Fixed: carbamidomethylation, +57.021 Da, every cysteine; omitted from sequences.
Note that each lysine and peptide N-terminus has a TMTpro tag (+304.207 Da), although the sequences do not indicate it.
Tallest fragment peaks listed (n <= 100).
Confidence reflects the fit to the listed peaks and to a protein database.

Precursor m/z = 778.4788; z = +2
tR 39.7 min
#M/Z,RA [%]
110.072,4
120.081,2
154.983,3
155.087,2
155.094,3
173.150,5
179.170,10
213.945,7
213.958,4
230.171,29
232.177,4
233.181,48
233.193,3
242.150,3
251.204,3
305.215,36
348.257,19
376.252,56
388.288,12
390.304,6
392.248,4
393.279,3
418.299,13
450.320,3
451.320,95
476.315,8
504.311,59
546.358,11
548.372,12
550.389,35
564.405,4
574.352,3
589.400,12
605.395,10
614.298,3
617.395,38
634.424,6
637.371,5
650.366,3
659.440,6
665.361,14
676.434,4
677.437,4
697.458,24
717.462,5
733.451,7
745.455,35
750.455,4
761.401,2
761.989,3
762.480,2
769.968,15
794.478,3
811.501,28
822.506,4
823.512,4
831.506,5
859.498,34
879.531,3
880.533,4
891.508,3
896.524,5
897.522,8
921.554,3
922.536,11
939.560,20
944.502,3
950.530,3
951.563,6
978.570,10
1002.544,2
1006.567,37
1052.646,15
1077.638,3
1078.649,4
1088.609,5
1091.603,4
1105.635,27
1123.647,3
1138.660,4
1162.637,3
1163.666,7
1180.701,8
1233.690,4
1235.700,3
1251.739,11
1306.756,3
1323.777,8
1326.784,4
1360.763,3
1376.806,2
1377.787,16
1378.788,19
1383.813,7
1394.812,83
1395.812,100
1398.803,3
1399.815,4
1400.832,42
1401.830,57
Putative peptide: AQLQNFVK (prob. 99%)
Modifications: only the fixed ones
Calculated monoisotopic mass: 1554.9379 Da
Mass error: +3.3 ppm
Intensity explained: 48%
Bonds covered: 7 of 7
Organism: Homo sapiens
Fragment assignments: 451.32: y1, 550.39: y2, 697.46: y3, 811.50: y4, 939.56: y5, 1052.65: y6, 1180.70: y7, 376.25: b1, 504.31: b2, 617.40: b3, 745.46: b4, 859.50: b5, 1006.57: b6, 1105.64: b7, 794.48: y4-NH3, 922.54: y5-NH3, 1088.61: b7-NH3, 348.26: a1, 476.32: a2, 589.40: a3, 717.46: a4, 831.51: a5, 978.57: a6, 1077.64: a7, 769.97: prec-NH3²⁺, 242.15: int. QL, 120.08: immonium F, 305.22: tag ion, 1078.65: a7 M+1

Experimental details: Derived from Homo sapiens. The protease used was trypsin. Acquisition details: instrument Q Exactive HF, fragmentation HCD.